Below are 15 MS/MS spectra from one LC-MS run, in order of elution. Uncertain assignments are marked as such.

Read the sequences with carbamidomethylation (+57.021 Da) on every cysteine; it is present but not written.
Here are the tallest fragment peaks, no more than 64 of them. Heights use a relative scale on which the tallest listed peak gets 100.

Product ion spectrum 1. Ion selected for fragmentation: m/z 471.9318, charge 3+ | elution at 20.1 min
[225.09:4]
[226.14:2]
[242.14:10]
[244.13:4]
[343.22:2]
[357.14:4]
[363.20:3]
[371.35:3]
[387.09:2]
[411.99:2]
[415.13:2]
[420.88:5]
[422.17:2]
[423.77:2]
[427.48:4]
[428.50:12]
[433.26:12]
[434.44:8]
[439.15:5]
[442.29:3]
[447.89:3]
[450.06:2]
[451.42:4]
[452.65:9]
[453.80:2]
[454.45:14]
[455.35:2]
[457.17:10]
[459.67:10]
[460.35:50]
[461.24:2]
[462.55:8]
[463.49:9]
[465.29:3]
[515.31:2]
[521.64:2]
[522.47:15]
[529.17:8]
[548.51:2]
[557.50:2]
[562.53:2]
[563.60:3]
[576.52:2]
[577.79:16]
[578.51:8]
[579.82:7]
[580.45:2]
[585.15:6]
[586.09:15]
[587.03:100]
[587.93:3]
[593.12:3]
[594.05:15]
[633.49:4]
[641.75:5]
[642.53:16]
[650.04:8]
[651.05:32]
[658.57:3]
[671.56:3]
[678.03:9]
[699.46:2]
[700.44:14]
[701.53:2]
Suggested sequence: none found
Observed mass: 1412.774 Da

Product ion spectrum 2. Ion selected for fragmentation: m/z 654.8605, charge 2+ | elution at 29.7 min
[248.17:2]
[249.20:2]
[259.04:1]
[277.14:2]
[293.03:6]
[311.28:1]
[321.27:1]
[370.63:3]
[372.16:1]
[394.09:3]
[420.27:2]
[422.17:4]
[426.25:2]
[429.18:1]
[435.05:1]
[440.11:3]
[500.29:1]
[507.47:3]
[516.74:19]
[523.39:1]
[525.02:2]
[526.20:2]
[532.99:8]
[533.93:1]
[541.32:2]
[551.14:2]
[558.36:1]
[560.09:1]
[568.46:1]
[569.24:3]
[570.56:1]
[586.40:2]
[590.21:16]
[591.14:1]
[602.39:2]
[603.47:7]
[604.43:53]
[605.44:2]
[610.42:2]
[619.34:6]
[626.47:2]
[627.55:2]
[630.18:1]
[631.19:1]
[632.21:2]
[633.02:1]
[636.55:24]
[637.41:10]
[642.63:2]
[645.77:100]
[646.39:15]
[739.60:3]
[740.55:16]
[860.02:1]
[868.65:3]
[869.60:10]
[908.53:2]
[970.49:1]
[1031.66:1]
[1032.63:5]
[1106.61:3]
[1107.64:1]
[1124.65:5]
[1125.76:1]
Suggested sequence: EFYEK(+8.01)PSVK(+8.01)R(+10.01)
Probability: 99%
Intensity explained: 63%
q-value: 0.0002
Protein match: Small ribosomal subunit protein bS21 (rpsU, A6QHB8)
Organism: Staphylococcus aureus
Observed mass: 1307.706 Da
Interpreted peaks: [(422.17, "b3-H2O"), (440.11, "b3"), (507.47, "y4"), (516.74, "y8²⁺"), (541.32, "a4"), (551.14, "b4-H2O"), (569.24, "b4"), (590.21, "y9²⁺"), (604.43, "y5"), (605.44, "y5 iso1"), (645.77, "p-H2O²⁺"), (740.55, "y6"), (869.60, "y7"), (1032.63, "y8"), (1106.61, "b9-H2O"), (1124.65, "b9"), (1125.76, "b9 iso1")]

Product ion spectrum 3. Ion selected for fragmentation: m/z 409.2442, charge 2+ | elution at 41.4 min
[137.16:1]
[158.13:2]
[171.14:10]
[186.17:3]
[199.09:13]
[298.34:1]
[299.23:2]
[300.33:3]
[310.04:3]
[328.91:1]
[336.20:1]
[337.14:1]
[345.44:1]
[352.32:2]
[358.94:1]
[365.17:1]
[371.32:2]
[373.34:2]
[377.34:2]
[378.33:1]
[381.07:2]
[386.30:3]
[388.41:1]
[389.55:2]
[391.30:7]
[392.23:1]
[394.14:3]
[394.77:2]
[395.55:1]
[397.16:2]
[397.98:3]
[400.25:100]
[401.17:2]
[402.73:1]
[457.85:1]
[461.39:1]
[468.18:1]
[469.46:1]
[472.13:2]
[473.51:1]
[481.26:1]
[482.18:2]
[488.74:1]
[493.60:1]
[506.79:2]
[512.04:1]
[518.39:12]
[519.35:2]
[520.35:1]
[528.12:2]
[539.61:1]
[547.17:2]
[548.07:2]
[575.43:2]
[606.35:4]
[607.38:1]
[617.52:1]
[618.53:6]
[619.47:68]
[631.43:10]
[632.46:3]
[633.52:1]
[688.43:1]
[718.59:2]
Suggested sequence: VVTGYLR(+10.01)
Probability: 99%
Intensity explained: 64%
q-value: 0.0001
Protein match: Aconitate hydratase A (acnA, P63433)
Organism: Staphylococcus aureus
Observed mass: 816.474 Da
Interpreted peaks: [(171.14, "a2"), (199.09, "b2"), (300.33, "b3"), (400.25, "p-H2O²⁺"), (518.39, "y4"), (519.35, "y4 iso1"), (619.47, "y5")]

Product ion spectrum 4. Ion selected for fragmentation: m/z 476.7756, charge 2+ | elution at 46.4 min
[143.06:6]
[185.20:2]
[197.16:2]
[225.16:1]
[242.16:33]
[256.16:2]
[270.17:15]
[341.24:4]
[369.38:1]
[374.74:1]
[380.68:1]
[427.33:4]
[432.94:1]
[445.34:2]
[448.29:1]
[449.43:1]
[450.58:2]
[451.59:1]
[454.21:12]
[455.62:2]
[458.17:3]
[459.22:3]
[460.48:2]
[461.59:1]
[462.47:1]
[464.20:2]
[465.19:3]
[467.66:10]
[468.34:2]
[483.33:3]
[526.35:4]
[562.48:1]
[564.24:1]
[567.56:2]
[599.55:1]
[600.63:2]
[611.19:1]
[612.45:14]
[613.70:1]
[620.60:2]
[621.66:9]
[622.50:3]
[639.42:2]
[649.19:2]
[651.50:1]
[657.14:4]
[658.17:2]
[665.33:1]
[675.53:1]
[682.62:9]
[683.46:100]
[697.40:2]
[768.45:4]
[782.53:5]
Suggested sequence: none found
Observed mass: 951.537 Da

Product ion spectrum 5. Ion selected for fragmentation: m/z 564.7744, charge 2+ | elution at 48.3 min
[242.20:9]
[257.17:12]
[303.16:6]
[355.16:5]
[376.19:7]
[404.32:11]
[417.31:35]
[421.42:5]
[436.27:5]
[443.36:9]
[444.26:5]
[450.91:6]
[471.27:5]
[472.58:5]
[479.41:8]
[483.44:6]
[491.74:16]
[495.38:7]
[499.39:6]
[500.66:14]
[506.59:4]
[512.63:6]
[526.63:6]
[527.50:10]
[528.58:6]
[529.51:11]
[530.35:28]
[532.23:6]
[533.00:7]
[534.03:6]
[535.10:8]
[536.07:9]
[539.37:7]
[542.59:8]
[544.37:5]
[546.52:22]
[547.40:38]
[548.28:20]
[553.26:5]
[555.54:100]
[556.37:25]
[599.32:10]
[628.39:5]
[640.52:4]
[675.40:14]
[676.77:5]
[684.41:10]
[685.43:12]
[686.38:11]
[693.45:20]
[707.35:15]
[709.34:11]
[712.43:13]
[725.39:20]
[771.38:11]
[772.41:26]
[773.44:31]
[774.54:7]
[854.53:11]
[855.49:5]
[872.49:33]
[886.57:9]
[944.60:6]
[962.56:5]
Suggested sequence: IEISENEER(+10.01)
Probability: 55%
Observed mass: 1127.534 Da
Interpreted peaks: [(443.36, "y3 or b4"), (539.37, "y4-H2O"), (544.37, "a5"), (555.54, "p-H2O²⁺"), (773.44, "y6"), (774.54, "y6 iso1"), (886.57, "y7"), (944.60, "b8")]

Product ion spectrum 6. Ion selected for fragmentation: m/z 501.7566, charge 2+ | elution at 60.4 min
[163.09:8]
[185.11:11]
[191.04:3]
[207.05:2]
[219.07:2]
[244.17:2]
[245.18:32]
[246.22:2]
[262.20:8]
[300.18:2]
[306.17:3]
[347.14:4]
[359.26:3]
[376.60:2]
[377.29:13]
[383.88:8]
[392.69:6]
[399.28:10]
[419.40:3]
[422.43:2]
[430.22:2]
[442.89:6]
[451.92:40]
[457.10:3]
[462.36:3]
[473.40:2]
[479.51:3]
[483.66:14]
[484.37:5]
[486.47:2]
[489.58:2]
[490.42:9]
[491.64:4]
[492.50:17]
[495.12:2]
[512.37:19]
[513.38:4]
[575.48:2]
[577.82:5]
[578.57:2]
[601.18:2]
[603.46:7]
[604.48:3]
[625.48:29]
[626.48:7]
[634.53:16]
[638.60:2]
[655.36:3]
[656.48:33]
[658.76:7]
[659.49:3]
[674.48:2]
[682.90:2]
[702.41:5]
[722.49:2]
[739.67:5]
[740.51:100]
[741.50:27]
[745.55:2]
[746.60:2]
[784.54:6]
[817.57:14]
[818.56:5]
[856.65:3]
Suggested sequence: unknown
Observed mass: 1001.499 Da

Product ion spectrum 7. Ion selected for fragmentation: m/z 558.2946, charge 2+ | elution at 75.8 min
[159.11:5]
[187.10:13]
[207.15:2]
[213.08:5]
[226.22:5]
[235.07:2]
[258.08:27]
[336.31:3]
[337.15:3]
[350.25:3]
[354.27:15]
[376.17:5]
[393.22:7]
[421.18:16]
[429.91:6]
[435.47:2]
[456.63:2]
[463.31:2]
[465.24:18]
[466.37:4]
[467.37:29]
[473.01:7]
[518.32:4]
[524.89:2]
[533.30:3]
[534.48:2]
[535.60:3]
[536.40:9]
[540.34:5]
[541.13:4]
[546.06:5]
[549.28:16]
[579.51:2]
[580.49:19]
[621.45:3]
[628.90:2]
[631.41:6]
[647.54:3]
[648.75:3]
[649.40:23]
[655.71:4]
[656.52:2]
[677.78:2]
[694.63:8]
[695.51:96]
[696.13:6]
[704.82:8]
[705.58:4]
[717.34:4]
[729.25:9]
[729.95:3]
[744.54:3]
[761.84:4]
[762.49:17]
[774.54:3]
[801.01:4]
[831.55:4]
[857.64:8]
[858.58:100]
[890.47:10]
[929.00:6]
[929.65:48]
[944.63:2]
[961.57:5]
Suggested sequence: DAAYDIIQAK(+8.01)
Probability: 99%
Intensity explained: 76%
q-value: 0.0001
Protein match: L-lactate dehydrogenase 1 (ldh1, A6QDL6)
Organism: Staphylococcus aureus
Observed mass: 1114.575 Da
Interpreted peaks: [(159.11, "a2"), (187.10, "b2"), (226.22, "y2"), (258.08, "b3"), (336.31, "y3-H2O"), (354.27, "y3"), (393.22, "a4"), (421.18, "b4"), (429.91, "y7²⁺"), (465.24, "y8²⁺"), (467.37, "y4"), (518.32, "b5-H2O"), (536.40, "b5"), (549.28, "p-H2O²⁺"), (580.49, "y5"), (631.41, "b6-H2O"), (649.40, "b6"), (695.51, "y6"), (744.54, "b7-H2O"), (762.49, "b7"), (858.58, "y7"), (890.47, "b8"), (929.65, "y8"), (961.57, "b9")]

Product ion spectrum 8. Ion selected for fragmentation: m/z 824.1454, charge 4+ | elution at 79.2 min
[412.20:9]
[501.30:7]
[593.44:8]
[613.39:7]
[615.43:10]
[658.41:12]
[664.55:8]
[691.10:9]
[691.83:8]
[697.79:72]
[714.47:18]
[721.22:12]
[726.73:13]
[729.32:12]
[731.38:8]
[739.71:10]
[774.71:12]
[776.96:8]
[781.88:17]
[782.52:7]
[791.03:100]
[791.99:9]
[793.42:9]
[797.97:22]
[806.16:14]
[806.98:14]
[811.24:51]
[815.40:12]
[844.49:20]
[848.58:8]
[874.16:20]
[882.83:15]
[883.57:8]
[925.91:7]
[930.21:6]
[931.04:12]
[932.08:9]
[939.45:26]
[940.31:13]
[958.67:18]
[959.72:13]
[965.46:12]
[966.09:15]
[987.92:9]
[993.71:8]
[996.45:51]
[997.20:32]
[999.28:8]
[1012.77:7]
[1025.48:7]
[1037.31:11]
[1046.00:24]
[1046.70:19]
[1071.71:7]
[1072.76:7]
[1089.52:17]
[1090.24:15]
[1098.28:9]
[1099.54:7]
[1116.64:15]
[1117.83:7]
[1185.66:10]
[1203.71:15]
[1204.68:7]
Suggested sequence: DGEDFK(+8.01)R(+10.01)PSSVSGSIPSINVSGSQDNNTTNR(+10.01)
Probability: 99%
Intensity explained: 44%
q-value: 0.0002
Protein match: Penicillin binding protein 2 (pbpB, A0A0H3KCS5)
Organism: Staphylococcus aureus
Observed mass: 3292.552 Da
Interpreted peaks: [(501.30, "y4"), (615.43, "y5"), (691.10, "b13²⁺"), (697.79, "b20³⁺"), (729.32, "y6"), (791.03, "b15²⁺"), (844.49, "y7"), (874.16, "b17-H2O²⁺"), (939.45, "b18²⁺"), (996.45, "b19²⁺"), (1037.31, "b20-H2O²⁺ or b30³⁺"), (1046.00, "b20²⁺"), (1089.52, "b21²⁺"), (1099.54, "y10-NH3"), (1116.64, "y10"), (1117.83, "y10 iso1"), (1185.66, "y11-H2O"), (1203.71, "y11"), (1204.68, "y11 iso1")]

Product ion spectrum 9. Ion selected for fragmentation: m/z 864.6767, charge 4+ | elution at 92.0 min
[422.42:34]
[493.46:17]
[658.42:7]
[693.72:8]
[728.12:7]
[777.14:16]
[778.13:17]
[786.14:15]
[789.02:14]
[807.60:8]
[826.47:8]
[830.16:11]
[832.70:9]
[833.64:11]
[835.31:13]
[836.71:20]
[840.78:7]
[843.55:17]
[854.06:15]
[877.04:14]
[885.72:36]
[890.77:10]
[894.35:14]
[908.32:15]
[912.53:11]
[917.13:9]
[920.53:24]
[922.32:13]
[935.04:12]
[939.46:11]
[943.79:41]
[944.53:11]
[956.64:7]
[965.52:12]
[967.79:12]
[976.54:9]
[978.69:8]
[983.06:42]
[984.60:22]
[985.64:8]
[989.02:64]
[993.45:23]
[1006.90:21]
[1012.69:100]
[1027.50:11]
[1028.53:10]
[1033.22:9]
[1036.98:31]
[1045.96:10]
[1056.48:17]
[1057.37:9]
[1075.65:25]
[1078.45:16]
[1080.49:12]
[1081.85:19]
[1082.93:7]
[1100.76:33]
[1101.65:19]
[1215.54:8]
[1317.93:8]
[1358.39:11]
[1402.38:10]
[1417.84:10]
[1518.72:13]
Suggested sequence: TIVFNTNHQELDGSETVVSGASCTTNSLAPVAK(+8.01)
Probability: 90%
Intensity explained: 26%
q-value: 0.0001
Observed mass: 3454.678 Da
Interpreted peaks: [(422.42, "y4"), (493.46, "y5"), (658.42, "b6-H2O"), (693.72, "y7"), (777.14, "y16-H2O²⁺"), (786.14, "y16²⁺"), (807.60, "y8"), (826.47, "y17-H2O²⁺"), (843.55, "b15²⁺"), (894.35, "b16²⁺"), (943.79, "b17²⁺"), (993.45, "b18²⁺ or y29-H2O³⁺"), (1036.98, "b19²⁺"), (1080.49, "y22²⁺"), (1100.76, "b21²⁺")]

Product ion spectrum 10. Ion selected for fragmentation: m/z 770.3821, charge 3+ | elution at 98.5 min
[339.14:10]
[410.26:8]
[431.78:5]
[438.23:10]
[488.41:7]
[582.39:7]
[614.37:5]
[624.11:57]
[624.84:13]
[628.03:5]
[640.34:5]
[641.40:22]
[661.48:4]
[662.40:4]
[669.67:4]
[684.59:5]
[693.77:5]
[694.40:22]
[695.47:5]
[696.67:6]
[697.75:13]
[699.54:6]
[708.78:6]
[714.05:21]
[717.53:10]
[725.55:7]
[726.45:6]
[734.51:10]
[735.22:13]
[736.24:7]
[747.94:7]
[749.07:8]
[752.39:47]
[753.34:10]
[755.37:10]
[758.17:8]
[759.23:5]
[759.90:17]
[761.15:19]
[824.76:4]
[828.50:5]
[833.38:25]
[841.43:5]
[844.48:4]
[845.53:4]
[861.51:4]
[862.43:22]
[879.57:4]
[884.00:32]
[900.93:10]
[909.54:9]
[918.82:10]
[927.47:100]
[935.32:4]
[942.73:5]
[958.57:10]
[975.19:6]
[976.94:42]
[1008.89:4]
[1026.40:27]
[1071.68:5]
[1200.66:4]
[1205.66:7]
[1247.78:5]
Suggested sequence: EQVVSTFMGNGLAIPHGTDEAK(+8.01)
Probability: 90%
Intensity explained: 42%
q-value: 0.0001
Protein match: Mannitol-specific phosphotransferase enzyme IIA component (mtlF, P0A0D7)
Organism: Staphylococcus aureus
Observed mass: 2308.124 Da
Interpreted peaks: [(339.14, "b3-H2O"), (431.78, "y8²⁺"), (438.23, "b4-H2O"), (488.41, "y9²⁺"), (694.40, "y14²⁺"), (759.90, "y15²⁺"), (833.38, "y16²⁺"), (841.43, "b16²⁺"), (844.48, "y8-H2O"), (862.43, "y8"), (884.00, "y17²⁺"), (927.47, "y18²⁺"), (958.57, "y9-NH3"), (976.94, "y19²⁺"), (1026.40, "y20²⁺")]

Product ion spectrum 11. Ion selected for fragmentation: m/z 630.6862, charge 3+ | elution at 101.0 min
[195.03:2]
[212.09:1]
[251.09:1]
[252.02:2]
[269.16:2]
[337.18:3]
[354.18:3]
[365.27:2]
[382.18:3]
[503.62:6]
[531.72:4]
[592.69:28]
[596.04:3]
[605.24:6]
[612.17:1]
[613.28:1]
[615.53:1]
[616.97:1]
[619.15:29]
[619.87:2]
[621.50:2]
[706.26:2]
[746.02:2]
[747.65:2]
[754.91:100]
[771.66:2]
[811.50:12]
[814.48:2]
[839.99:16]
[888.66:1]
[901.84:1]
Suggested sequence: NPGIPYTVSIIDEAVK(+8.01)R(+10.01)
Probability: 90%
Intensity explained: 73%
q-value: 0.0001
Protein match: UDP-N-acetylmuramoylalanine--D-glutamate ligase (murD, A6QG83)
Organism: Staphylococcus aureus
Observed mass: 1889.037 Da
Interpreted peaks: [(252.02, "b3-NH3"), (269.16, "b3"), (354.18, "a4"), (365.27, "b4-NH3"), (382.18, "b4"), (503.62, "y13³⁺"), (592.69, "y16³⁺"), (746.02, "y13-H2O²⁺"), (754.91, "y13²⁺"), (811.50, "y14²⁺"), (839.99, "y15²⁺")]

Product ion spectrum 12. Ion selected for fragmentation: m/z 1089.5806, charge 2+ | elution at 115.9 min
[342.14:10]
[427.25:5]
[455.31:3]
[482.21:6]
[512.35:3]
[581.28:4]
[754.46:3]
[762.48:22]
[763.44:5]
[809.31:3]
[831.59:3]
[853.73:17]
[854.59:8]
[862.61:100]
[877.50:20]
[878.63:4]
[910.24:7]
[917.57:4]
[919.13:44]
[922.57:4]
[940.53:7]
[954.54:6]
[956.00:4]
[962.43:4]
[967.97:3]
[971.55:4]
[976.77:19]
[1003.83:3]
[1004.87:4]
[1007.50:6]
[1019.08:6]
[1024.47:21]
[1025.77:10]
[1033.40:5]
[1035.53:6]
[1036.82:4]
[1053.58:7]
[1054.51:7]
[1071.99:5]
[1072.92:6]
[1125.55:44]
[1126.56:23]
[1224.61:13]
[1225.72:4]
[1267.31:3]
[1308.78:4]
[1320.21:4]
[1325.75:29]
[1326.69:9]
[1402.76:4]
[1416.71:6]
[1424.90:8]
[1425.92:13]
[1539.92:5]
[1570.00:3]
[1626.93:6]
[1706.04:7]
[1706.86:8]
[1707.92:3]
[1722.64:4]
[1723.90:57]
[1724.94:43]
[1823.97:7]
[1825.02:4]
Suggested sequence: IIDIPSDVTVTFDGNHVTVK(+8.01)
Probability: 99%
Intensity explained: 76%
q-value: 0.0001
Protein match: Large ribosomal subunit protein uL6 (rplF, A6QJ77)
Organism: Staphylococcus aureus
Observed mass: 2177.147 Da
Interpreted peaks: [(342.14, "b3"), (427.25, "a4"), (455.31, "b4"), (754.46, "b7"), (762.48, "y7"), (763.44, "y7 iso1"), (853.73, "b8 or y16-H2O²⁺"), (862.61, "y16²⁺"), (877.50, "y8"), (878.63, "y8 iso1"), (919.13, "y17²⁺"), (954.54, "b9"), (976.77, "y18²⁺"), (1007.50, "y9-NH3"), (1024.47, "y9"), (1025.77, "a10"), (1035.53, "b10-H2O"), (1053.58, "b10"), (1125.55, "y10"), (1126.56, "y10 iso1"), (1224.61, "y11"), (1225.72, "y11 iso1"), (1308.78, "y12-NH3"), (1325.75, "y12"), (1326.69, "y12 iso1"), (1416.71, "b13"), (1424.90, "y13"), (1539.92, "y14"), (1570.00, "b15-H2O"), (1626.93, "y15"), (1706.04, "y16-H2O"), (1706.86, "b16-H2O or y16-NH3"), (1723.90, "y16"), (1823.97, "b17"), (1825.02, "b17 iso1")]

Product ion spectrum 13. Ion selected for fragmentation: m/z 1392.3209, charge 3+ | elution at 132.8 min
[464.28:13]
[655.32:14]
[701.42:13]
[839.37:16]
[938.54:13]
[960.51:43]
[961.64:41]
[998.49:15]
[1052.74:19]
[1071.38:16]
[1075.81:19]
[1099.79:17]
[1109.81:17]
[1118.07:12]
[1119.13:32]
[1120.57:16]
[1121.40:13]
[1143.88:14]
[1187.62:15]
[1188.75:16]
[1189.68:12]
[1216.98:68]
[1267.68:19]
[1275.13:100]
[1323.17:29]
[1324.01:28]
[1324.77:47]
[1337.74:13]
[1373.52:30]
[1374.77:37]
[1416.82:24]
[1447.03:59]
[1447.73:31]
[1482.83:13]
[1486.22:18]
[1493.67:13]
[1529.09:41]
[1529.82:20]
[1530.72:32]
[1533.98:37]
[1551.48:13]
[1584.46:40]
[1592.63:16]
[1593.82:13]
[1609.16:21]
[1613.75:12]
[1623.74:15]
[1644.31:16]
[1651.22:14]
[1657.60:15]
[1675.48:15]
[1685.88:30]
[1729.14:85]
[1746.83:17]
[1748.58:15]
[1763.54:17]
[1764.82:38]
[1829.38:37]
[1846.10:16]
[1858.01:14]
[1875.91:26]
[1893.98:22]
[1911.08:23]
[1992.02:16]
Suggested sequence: AGEVYEASNAQYFVVDPVMVCKGEDEVLNPGNTEAMIK selected as M+1
Probability: 35%
Runners-up: AGEVYEASNAQYFVVDPVMVCKGEDEVLN(+0.98)PGNTEAMIK (10%); AGEVYEASNAQYFVVDPVMVCKGEDEVLNPGN(+0.98)TEAMIK (5%)
Observed mass: 4173.941 Da (M+1 peak)
Interpreted peaks (first sequence): [(960.51, "y9"), (1052.74, "y19²⁺"), (1118.07, "y20²⁺"), (1120.57, "b11"), (1121.40, "b11 iso1"), (1187.62, "y11"), (1529.82, "b14"), (1530.72, "y14"), (1763.54, "y32²⁺")]

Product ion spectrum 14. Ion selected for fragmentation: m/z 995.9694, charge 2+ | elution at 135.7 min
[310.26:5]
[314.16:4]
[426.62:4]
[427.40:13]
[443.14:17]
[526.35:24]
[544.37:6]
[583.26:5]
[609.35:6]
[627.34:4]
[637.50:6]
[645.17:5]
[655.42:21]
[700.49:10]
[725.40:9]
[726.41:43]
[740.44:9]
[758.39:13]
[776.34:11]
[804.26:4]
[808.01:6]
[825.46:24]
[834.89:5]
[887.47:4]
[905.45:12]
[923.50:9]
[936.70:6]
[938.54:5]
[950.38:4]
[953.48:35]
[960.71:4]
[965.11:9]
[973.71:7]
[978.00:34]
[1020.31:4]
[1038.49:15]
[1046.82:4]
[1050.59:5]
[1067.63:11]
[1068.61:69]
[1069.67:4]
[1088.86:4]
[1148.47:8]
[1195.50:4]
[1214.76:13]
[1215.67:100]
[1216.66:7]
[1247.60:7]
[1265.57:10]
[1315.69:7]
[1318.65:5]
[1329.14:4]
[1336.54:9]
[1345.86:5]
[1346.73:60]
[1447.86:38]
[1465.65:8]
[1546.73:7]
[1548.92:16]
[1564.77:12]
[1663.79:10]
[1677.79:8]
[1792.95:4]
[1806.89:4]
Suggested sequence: PTEDTTMFDQVAEVIER(+10.01)
Probability: 99%
Intensity explained: 80%
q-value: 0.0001
Protein match: Uncharacterized protein (NWMN_0807, A0A0H3K7R0)
Organism: Staphylococcus aureus
Observed mass: 1989.924 Da
Interpreted peaks: [(310.26, "b3-H2O"), (314.16, "y2"), (427.40, "y3"), (443.14, "b4"), (526.35, "y4"), (544.37, "b5"), (627.34, "b6-H2O"), (637.50, "y5-H2O"), (645.17, "b6"), (655.42, "y5"), (726.41, "y6"), (758.39, "b7-H2O"), (776.34, "b7"), (825.46, "y7"), (905.45, "b8-H2O"), (923.50, "b8"), (936.70, "y8-NH3"), (938.54, "y16-H2O²⁺"), (953.48, "y8"), (1020.31, "b9-H2O"), (1038.49, "b9"), (1050.59, "y9-H2O"), (1068.61, "y9"), (1069.67, "y9 iso1"), (1148.47, "b10-H2O"), (1215.67, "y10"), (1216.66, "y10 iso1"), (1247.60, "b11-H2O"), (1265.57, "b11"), (1318.65, "b12-H2O"), (1336.54, "b12"), (1346.73, "y11"), (1447.86, "y12"), (1465.65, "b13"), (1546.73, "b14-H2O"), (1548.92, "y13"), (1564.77, "b14"), (1663.79, "y14"), (1677.79, "b15"), (1792.95, "y15"), (1806.89, "b16")]

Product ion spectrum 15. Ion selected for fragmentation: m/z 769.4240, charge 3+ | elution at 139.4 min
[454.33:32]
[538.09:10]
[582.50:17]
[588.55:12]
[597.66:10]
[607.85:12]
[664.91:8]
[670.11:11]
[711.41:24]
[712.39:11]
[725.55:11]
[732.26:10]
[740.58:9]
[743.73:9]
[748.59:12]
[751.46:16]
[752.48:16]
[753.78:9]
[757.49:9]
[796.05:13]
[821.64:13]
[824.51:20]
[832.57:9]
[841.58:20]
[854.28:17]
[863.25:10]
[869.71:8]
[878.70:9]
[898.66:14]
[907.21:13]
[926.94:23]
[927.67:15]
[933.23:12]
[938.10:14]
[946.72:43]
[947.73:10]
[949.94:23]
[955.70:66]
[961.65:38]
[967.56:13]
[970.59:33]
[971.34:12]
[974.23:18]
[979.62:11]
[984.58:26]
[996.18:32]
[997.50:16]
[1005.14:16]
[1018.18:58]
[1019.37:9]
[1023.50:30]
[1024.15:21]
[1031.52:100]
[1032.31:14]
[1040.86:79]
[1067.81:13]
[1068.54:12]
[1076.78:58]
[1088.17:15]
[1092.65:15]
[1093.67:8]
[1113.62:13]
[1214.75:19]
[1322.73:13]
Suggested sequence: ILAVGGNPVGTLTECLEQSIVK(+8.01)
Probability: 99%
Intensity explained: 64%
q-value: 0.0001
Protein match: Ferritin/DPS domain-containing protein (NWMN_2043, A0A0H3KI14)
Organism: Staphylococcus aureus
Observed mass: 2305.250 Da
Interpreted peaks: [(454.33, "y4 or b5"), (582.50, "y5"), (588.55, "b13-H2O²⁺"), (597.66, "b13²⁺"), (607.85, "y10²⁺"), (711.41, "y6"), (712.39, "y6 iso1"), (743.73, "y13²⁺"), (821.64, "b9"), (824.51, "y7"), (841.58, "y15²⁺"), (863.25, "b17²⁺"), (898.66, "y16²⁺"), (926.94, "y17²⁺ or b18²⁺"), (955.70, "y18²⁺"), (961.65, "b19-H2O²⁺"), (967.56, "y8-NH3"), (970.59, "b19²⁺"), (979.62, "b11"), (984.58, "y8"), (996.18, "y19-H2O²⁺"), (1005.14, "y19²⁺"), (1018.18, "b20-H2O²⁺"), (1031.52, "y20-H2O²⁺"), (1040.86, "y20²⁺"), (1076.78, "b21²⁺"), (1092.65, "b12"), (1093.67, "b12 iso1"), (1113.62, "y9"), (1214.75, "y10"), (1322.73, "b14")]

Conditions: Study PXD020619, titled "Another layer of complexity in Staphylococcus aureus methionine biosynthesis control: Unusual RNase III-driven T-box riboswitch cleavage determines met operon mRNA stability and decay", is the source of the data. The analysed material came from Staphylococcus aureus subsp. aureus str. Newman. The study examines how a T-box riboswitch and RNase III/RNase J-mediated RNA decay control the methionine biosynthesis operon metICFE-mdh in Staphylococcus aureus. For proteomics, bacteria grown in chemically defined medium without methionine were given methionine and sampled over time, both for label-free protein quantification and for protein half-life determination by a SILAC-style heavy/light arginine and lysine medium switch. Proteolysis was carried out with trypsin. Fragmentation was carried out by CID. Fragments were measured at unit resolution, so match them within 0.5 m/z.